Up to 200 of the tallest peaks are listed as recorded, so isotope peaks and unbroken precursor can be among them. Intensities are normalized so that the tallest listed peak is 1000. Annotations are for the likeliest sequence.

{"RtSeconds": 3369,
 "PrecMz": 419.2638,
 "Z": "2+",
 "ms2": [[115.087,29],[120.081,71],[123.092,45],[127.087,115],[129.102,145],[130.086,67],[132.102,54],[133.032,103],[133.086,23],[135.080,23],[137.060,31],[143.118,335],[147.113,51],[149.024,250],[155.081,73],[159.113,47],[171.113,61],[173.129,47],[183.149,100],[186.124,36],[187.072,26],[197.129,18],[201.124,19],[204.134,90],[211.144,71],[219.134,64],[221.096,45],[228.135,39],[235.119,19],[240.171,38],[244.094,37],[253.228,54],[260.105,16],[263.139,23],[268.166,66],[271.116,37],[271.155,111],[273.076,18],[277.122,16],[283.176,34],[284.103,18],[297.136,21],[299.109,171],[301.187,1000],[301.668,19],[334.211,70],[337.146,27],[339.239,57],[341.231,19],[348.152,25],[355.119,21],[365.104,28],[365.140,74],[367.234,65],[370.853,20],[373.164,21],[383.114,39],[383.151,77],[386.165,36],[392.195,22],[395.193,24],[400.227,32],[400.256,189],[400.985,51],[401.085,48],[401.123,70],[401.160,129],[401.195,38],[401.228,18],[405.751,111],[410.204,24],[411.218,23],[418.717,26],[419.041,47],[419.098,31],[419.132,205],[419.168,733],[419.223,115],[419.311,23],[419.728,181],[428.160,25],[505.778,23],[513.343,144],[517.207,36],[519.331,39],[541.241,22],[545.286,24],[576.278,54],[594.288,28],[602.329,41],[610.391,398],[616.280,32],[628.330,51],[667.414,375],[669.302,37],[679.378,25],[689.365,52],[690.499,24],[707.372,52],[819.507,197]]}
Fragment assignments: y1 +K (147.113) | y2 +G (204.134) | y3 +P (301.187) | y4 +V (400.256) | y5 +L (513.343) | y6 +P (610.391) | y7 +G (667.414) | y7(2+) (334.211) | b2 +GL (171.113) | b3 +G (228.135) | y1-H2O (129.102) | y1-NH3 (130.086) | y2-H2O (186.124) | y3-H2O (283.176) | b6-H2O (519.331) | a2 (143.118) | internal-GP-CO (127.087) | internal-GP (155.081) | internal-PL-CO (183.149) | internal-VP (197.129) | internal-PL (211.144) | internal-LGP (268.166) | internal-GPLV (367.234)
Candidate: GLGPLVPGK, probability 99%
Calculated monoisotopic mass: 836.5120 Da; Precursor mass error: +1.3 ppm; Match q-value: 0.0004; From protein: Transcription factor MafG (MAFG, O15525); Residues: 136-144; Protein's organism: Homo sapiens; Observed mass: 836.513 Da

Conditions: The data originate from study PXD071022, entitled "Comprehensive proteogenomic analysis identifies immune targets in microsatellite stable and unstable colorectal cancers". The specimen is from Homo sapiens. Recorded for this sample: material: primary tumor tissue (colon); clinical group: colorectal adenocarcinoma; extract: HLA class I peptides (W6/32 immunoprecipitation). These are peptides measured without any protease digest. Note that the instrument was Orbitrap Ascend.